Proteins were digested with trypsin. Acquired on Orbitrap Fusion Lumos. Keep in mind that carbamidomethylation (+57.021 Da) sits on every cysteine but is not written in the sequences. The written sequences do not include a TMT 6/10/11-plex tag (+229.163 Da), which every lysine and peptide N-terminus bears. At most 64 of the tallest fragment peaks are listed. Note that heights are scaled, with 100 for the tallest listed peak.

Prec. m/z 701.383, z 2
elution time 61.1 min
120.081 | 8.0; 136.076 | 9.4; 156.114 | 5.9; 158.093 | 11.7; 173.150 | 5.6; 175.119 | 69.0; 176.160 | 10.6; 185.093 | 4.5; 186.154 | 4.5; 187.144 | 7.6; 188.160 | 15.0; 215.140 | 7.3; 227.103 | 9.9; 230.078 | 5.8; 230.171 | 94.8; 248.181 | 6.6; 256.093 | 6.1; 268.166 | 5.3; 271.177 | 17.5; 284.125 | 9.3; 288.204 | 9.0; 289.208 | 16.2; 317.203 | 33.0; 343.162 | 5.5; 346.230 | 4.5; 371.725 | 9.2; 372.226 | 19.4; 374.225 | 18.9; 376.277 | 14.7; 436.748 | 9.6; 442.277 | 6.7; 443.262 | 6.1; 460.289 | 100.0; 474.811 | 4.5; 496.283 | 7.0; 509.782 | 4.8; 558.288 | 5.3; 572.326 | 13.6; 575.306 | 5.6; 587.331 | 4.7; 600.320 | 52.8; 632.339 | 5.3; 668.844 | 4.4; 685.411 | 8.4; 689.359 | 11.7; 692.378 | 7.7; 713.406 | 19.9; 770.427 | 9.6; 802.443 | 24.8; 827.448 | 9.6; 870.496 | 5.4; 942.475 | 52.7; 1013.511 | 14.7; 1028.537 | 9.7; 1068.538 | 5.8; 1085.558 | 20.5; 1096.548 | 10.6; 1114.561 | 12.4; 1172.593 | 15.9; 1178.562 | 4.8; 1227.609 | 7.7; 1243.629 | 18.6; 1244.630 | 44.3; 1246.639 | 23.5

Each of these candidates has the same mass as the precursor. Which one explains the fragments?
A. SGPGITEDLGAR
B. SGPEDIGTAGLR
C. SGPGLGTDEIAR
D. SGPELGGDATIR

SGPELGGDATIR, labeled D. Matching b and y ions: 5 for A, 9 for B, 5 for C and 17 for D.

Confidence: 99%
Fragment assignments: 158.093 y1-NH3, 175.119 y1, 187.144 internal TI-CO, 215.140 internal TI, 227.103 internal PE, 230.078 internal GGD, 230.171 intact tag, 271.177 y2-NH3, 284.125 internal GPE, 288.204 y2, 289.208 a1, 317.203 b1, 343.162 internal LGGD, 346.230 a2, 372.226 y3-NH3, 374.225 b2, 442.277 y4-H2O, 443.262 y4-NH3, 460.289 y4, 558.288 y5-NH3, 572.326 a4, 600.320 b4, 632.339 y6, 685.411 a5, 689.359 y7, 692.378 precursor-H2O^2, 713.406 b5, 770.427 b6, 802.443 y8, 827.448 b7, 942.475 b8, 1013.511 b9, 1028.537 y10, 1068.538 y11-NH3, 1085.558 y11, 1096.548 b10-H2O, 1114.561 b10